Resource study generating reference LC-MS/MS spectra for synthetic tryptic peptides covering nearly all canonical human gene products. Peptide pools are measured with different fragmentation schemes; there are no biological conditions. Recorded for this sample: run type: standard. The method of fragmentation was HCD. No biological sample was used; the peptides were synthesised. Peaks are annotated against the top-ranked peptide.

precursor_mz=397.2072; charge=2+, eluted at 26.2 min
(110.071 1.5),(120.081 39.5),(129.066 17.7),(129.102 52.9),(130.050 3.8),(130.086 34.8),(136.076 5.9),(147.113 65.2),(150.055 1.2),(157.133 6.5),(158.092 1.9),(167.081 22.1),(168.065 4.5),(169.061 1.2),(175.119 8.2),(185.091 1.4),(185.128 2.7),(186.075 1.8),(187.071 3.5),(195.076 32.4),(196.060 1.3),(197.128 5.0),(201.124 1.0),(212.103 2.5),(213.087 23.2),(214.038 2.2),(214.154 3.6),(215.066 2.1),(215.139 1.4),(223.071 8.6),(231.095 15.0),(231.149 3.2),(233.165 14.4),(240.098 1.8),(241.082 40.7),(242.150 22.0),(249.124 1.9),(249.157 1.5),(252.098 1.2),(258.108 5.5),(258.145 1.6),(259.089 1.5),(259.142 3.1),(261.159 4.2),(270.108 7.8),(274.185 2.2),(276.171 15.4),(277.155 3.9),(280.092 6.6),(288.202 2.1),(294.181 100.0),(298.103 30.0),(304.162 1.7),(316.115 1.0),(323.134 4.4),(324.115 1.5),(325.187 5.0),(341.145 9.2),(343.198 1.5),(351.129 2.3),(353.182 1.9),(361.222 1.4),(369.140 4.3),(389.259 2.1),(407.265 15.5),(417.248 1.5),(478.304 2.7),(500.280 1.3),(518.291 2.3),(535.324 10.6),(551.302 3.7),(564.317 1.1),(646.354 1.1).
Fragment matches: 147.113 y_1+ +K; 294.181 y_2+ +F; 407.265 y_3+ +I; 478.304 y_4+ +A; 535.324 y_5+ +G; 259.089 b_2+ +EE; 316.115 b_3+ +G; 129.102 y_1-H2O+; 130.086 y_1-NH3+; 276.171 y_2-H2O+; 277.155 y_2-NH3+; 646.354 y_6-H2O+; 241.082 b_2-H2O+; 298.103 b_3-H2O+; 369.140 b_4-H2O+; 231.095 a_2+; 129.066 int GA; 157.133 int AI-CO; 169.061 int EG-H2O; 185.128 int AI; 187.071 int EG; 233.165 int IF-CO; 240.098 int EGA-H2O; 242.150 int GAI; 258.108 int EGA; 261.159 int IF; 120.081 imm. F
Best hit: EEGAIFK
Reliability: confident
Formula: C36H56N8O12
Calculated mass: 792.4018 Da
Intensity explained: 71%
Neutral mass: 792.400 Da